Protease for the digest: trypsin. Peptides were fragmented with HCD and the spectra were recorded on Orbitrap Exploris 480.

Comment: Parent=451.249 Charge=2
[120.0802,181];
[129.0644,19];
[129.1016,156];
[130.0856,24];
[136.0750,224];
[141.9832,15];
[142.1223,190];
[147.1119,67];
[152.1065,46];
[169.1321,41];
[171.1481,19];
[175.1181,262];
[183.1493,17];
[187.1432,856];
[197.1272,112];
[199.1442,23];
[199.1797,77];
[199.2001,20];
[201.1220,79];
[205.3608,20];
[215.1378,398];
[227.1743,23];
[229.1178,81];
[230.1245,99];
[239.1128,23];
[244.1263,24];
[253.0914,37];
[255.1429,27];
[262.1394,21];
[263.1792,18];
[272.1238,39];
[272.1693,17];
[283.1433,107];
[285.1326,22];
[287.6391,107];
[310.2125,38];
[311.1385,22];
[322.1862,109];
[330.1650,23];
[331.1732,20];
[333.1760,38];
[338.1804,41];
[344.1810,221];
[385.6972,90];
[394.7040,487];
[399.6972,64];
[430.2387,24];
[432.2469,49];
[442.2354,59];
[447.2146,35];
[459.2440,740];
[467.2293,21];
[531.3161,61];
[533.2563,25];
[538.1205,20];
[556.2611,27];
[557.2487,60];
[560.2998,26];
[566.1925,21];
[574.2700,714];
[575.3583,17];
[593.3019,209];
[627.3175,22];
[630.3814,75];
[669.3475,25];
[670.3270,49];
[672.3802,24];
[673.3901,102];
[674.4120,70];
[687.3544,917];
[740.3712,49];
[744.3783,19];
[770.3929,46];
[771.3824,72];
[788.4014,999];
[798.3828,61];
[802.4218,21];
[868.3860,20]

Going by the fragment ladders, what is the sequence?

A precursor at m/z 451.249 with charge 2+ means a neutral mass of 900.483 Da.

Starting from water plus a proton (19.018), the y series reads from the C-terminus:
y1 175.1181: +156.1003 = R
y2 322.1862: +147.0681 = F
y3 459.2440: +137.0578 = H
y4 574.2700: +115.0260 = D
y5 687.3544: +113.0844 = L/I
y6 788.4014: +101.0470 = T
The last y ion falls 113.09 short of MH+, which corresponds to L/I

This spectrum was matched to ITIDHFR, which has a computed mass of 900.482 Da. Telling L from I takes more than these masses.

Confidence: very high, 99%
Labelled peaks: 788.4014 [y6]; 687.3544 [y5]; 187.1432 [a2]; 459.2440 [y3]; 574.2700 [y4]; 394.7040 [y6++]; 215.1378 [b2]; 175.1181 [y1]; 344.1810 [y5++]; 120.0802 [immonium F]; 197.1272 [b2-H2O]; 322.1862 [y2]; 287.6391 [y4++]; 385.6972 [y6-H2O++]; 229.1178 [internal ID]; 201.1220 [internal ID-CO]; 771.3824 [y6-NH3]; 557.2487 [y4-NH3]; 670.3270 [y5-NH3]; 770.3929 [y6-H2O]; 310.2125 [b3-H2O]; 253.0914 [internal DH]; 556.2611 [y4-H2O]; 669.3475 [y5-H2O]; 330.1650 [internal TID]; 285.1326 [internal HF]